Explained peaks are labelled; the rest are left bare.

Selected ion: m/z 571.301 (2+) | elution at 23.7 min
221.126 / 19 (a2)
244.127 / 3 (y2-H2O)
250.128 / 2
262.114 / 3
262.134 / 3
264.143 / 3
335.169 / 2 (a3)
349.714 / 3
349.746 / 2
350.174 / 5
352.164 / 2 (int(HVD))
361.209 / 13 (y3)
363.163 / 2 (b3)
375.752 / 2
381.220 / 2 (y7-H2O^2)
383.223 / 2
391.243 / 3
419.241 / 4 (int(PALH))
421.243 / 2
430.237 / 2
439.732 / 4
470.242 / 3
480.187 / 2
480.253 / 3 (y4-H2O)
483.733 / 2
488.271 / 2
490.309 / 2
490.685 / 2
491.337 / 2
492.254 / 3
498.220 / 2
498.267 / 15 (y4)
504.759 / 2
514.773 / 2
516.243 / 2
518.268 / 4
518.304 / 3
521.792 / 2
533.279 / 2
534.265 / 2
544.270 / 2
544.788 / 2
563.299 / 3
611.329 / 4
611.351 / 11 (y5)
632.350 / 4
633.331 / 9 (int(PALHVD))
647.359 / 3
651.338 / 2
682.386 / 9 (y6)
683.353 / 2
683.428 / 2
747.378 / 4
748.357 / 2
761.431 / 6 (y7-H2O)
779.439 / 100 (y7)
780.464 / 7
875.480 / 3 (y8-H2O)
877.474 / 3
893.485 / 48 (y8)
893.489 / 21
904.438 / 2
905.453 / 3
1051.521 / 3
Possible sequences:
1. TFNPALHVDK: confident
Modified residues: none; Bonds covered: 6 of 9; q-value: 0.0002; Protein match: Acylamino-acid-releasing enzyme (CCNA_02065, A0A0H3C9P9); Protein's organism: Caulobacter vibrioides; Neutral mass: 1140.587 Da; Order not fixed by the main ion series: T1-F2, V8-K10

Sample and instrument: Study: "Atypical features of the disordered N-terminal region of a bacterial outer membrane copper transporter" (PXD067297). The sample originates from Caulobacter vibrioides NA1000. Sample conditions: strain: NA1000; medium: PYE. The proteins underwent trypsin digestion. The experiment used timsTOF Pro as its mass spectrometer.